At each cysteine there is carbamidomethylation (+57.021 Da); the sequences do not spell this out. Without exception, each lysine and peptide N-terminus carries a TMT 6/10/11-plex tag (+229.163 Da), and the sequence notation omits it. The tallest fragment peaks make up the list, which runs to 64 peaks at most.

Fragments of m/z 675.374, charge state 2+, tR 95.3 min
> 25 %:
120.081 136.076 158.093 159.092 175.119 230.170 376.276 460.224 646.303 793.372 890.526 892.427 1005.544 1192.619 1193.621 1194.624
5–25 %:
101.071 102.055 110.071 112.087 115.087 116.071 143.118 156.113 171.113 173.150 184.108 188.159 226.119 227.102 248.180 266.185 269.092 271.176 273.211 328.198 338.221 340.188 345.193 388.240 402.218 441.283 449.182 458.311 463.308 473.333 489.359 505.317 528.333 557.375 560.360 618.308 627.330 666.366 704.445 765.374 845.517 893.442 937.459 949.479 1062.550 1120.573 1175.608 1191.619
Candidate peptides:
1) DDWFVLGLR - firm, 99%
Molecular formula: C61[13C]4H97N14[15N]O16; Calculated monoisotopic mass: 1348.7342 Da; Share of listed intensity explained: 62%; Cleavages seen: 8 of 8; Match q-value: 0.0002; Observed mass: 1348.733 Da; Order taken from the database: none
Marked peaks: 112.087 -> immonium R-NH3; 120.081 -> immonium F; 143.118 -> int. LG-CO; 158.093 -> y1-NH3; 159.092 -> immonium W; 171.113 -> int. LG; 175.119 -> y1; 230.170 -> intact tag; 271.176 -> y2-NH3; 328.198 -> y3-NH3; 345.193 -> b1; 441.283 -> y4-NH3; 449.182 -> int. DWF; 458.311 -> y4; 460.224 -> b2; 557.375 -> y5; 618.308 -> a3; 646.303 -> b3; 666.366 -> parent-H2O 2+; 704.445 -> y6; 765.374 -> a4; 793.372 -> b4; 890.526 -> y7; 892.427 -> b5; 1005.544 -> b6; 1062.550 -> b7; 1175.608 -> b8

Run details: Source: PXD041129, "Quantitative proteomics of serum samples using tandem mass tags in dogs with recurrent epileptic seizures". In terms of species, the sample is from Canis lupus. The sample: material: serum. The proteins underwent trypsin digestion. Instrument used: Q Exactive.